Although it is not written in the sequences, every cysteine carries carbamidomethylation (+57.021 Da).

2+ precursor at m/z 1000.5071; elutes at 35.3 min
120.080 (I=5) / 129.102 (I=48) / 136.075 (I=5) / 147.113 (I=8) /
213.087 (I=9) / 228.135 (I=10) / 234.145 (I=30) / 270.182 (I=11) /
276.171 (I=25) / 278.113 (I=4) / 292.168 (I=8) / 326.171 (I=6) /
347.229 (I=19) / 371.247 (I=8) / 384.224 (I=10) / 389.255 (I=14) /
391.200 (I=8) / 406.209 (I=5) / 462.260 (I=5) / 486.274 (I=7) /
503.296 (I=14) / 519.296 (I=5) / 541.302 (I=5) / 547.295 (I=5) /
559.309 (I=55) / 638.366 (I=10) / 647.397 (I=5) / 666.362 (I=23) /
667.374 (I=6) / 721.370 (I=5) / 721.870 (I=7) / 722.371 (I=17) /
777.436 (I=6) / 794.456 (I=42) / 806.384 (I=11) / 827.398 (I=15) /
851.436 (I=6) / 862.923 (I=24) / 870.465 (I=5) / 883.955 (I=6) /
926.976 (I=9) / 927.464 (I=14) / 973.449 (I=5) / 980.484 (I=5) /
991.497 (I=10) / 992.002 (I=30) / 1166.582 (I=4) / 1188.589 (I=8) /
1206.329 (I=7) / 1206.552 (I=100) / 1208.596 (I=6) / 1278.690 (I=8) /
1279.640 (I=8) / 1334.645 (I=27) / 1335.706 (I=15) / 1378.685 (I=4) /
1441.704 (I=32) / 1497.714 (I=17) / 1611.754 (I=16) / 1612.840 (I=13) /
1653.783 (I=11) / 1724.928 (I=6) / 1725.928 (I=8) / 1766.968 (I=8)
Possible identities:
1. FKLNYKPEEEYPDLSK (confidence 0.99)
Modifications: none
Formula: C93H138N20O29
Calculated monoisotopic mass: 1998.9939 Da
Cleavages seen: 12 of 15
Protein match: Creatine kinase M-type (CKM, P06732)
Organism: Homo sapiens
Neutral mass: 1999.000 Da
Stretches of unproven order: P7-E10
Assigned peaks: y(1) = 147.11 | y(2) = 234.15 | y(3) = 347.23 | y(4) = 462.26 | y(5) = 559.31 | y(6) = 722.37 | y(10) = 1206.55 | y(11) = 1334.65 | y(12) = 1497.71 | y(13) = 1611.75 | y(13)²⁺ = 806.38 | y(14)²⁺ = 862.92 | y(15)²⁺ = 926.98 | b(2) = 276.17 | b(3) = 389.26 | b(4) = 503.30 | b(5) = 666.36 | b(6) = 794.46 | b(11) = 1441.70 | b(13) = 1653.78 | b(13)²⁺ = 827.40 | y(1)-H2O = 129.10 | y(5)-H2O = 541.30 | b(3)-H2O = 371.25 | b(4)-NH3 = 486.27 | b(6)-NH3 = 777.44 | a(5) = 638.37 | p-H2O²⁺ = 991.50 | PD internal = 213.09 | LN internal = 228.14 | NY internal = 278.11 | YK internal = 292.17 | PDL internal = 326.17 | LNY internal = 391.20 | NYK internal = 406.21 | KLNY internal = 519.30 | immonium F = 120.08 | immonium Y = 136.08

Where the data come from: Sample source (organism): Homo sapiens. The peptides come from proteins digested with trypsin. The spectra were recorded with HCD fragmentation.